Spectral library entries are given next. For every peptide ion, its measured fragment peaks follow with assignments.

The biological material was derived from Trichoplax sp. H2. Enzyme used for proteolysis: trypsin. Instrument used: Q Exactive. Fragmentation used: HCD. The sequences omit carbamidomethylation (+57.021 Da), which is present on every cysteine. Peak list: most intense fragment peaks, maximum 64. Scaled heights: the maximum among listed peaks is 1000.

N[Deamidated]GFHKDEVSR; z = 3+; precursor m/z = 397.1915
```
[733.385, 281] "y6"
[680.283, 34]
[664.553, 28]
[605.289, 260] "y5"
[547.833, 31]
[546.836, 37]
[537.770, 156] "y9++"
[509.260, 48] "y8++"
[490.263, 208] "y4"
[472.254, 52] "y4-H2O"
[470.249, 36] "int GFHK"
[435.725, 677] "y7++"
[426.720, 55] "y7-H2O++"
[391.188, 265] "p-H2O+++"
[381.185, 37] "int HKD"
[368.135, 38]
[367.197, 186] "y6++"
[361.219, 324] "y3"
[358.848, 228] "y9+++"
[350.654, 37] "b6++"
[347.170, 52]
[342.153, 57] "int GFH"
[339.842, 41] "y8+++"
[293.141, 101] "b5++"
[291.153, 104]
[290.818, 46] "y7+++"
[285.133, 202] "int FH"
[274.119, 66]
[269.588, 28]
[268.109, 57]
[266.161, 137] "int HK"
[262.151, 538] "y2"
[257.139, 38] "int FH-CO"
[248.150, 30]
[245.123, 61] "y2-NH3"
[232.140, 32]
[226.119, 37]
[187.107, 31] "int VS"
[183.112, 31]
[177.102, 248]
[175.119, 409] "y1"
[173.055, 153] "b2"
[166.061, 29]
[158.092, 52] "y1-NH3"
[147.112, 41]
[145.061, 213] "a2"
[136.076, 176]
[129.102, 403]
[127.050, 34]
[120.081, 882] "imm(F)"
[116.071, 34]
[115.087, 47]
[112.087, 62] "imm(R-NH3)"
[110.072, 1000] "imm(H)"
[102.055, 60] "imm(E)"
[101.072, 31]
[96.759, 247]
[96.752, 59]
[89.351, 30]
[88.088, 38]
[88.040, 55] "a1"
[86.097, 167]
[84.081, 405] "imm(K-NH3)"
[84.045, 138] "imm(E-H2O)"
```
Assignment confidence: 99%

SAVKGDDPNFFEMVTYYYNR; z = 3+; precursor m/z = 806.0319
```
[1924.790, 63]
[1385.618, 186] "y10"
[1352.689, 71]
[1325.789, 174]
[1307.565, 169] "b12"
[1238.544, 200] "y9"
[1234.456, 96]
[1212.706, 220]
[1211.709, 73]
[1189.513, 172]
[1124.569, 178]
[1109.508, 273] "y8"
[1090.452, 61]
[1076.432, 227]
[1064.541, 54]
[1031.479, 261] "b10"
[1009.528, 693]
[978.469, 371] "y7"
[977.516, 64]
[970.617, 69]
[913.468, 56]
[893.788, 55]
[884.397, 427] "b9"
[879.392, 1000] "y6"
[873.414, 63]
[832.360, 60]
[783.435, 201]
[778.349, 458] "y5"
[774.336, 82]
[673.316, 221] "b7"
[654.298, 63] "b12++"
[645.782, 146] "b12-NH3++"
[615.286, 446] "y4"
[606.266, 95]
[581.263, 58] "b11-NH3++"
[538.716, 193]
[516.238, 320] "b10++"
[507.289, 71]
[505.271, 397]
[452.223, 310] "y3"
[416.176, 57] "int KGDD"
[390.204, 55]
[390.160, 55]
[359.170, 61] "int PNF"
[345.223, 54]
[306.158, 199]
[299.136, 53]
[295.141, 67] "int FF"
[289.161, 69] "y2"
[286.154, 367]
[277.117, 315] "int FE"
[272.134, 56] "y2-NH3"
[261.157, 176]
[261.090, 58] "int EM"
[258.159, 69]
[249.122, 66] "int FE-CO"
[233.163, 96]
[227.101, 240]
[212.102, 89] "int PN"
[201.123, 73] "int VT"
[199.107, 136]
[197.127, 60]
[187.143, 77]
[175.118, 265] "y1"
```
Assignment confidence: 99%

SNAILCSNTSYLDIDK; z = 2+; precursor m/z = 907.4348
```
[1428.665, 285] "y12"
[1315.586, 199] "y11"
[1155.532, 112]
[766.390, 57] "y6"
[654.721, 56]
[490.250, 208] "y4"
[391.224, 45]
[389.148, 48]
[386.203, 244] "b4"
[358.567, 60]
[358.207, 92] "a4"
[341.182, 49]
[298.139, 51]
[273.118, 1000] "b3"
[262.139, 50] "y2"
[202.082, 556] "b2"
[199.180, 62]
[147.112, 54] "y1"
[146.181, 46]
[125.981, 47]
```
Assignment confidence: 99%